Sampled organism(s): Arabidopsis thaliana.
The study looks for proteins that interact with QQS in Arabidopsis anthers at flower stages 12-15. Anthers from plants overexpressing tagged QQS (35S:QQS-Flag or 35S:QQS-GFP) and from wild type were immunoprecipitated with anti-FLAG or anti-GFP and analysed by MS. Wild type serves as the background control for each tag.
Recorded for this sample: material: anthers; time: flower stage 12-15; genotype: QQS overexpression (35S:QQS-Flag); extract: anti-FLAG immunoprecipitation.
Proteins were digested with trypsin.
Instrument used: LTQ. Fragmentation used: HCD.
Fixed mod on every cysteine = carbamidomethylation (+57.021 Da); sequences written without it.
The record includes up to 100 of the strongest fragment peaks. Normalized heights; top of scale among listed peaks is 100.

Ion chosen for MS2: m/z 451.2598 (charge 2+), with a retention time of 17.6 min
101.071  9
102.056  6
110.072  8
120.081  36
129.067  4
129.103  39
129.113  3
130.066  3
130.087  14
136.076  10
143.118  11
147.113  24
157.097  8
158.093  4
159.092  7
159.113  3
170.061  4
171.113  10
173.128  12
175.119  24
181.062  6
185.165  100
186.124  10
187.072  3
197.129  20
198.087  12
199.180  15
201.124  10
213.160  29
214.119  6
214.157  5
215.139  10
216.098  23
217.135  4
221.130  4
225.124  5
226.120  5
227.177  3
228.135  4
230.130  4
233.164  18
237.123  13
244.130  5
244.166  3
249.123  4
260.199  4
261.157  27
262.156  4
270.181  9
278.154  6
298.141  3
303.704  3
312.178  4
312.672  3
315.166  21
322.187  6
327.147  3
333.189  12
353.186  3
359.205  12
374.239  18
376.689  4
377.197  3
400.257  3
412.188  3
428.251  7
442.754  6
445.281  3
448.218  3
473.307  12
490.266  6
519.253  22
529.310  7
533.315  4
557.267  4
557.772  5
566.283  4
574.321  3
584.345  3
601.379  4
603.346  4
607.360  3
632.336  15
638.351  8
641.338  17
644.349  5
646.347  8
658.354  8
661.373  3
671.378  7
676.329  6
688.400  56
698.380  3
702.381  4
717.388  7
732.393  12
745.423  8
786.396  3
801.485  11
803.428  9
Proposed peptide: GVLLADGTR (prob. 99%)
Modifications: none
Chemical formula: C38H68N12O13
Calculated mass: 900.5029 Da
Share of listed intensity explained: 17%
Cleavages seen: 6 of 8
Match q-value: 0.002
Neutral mass: 900.505 Da
Marked peaks: 129.10 -> a2, 175.12 -> y1, 216.10 -> y4-NH3 2+, 519.25 -> y5, 632.34 -> y6, 333.19 -> y3, 270.18 -> b3, 157.10 -> b2, 745.42 -> y7, 158.09 -> y1-NH3, 448.22 -> y4, 129.11 -> imm R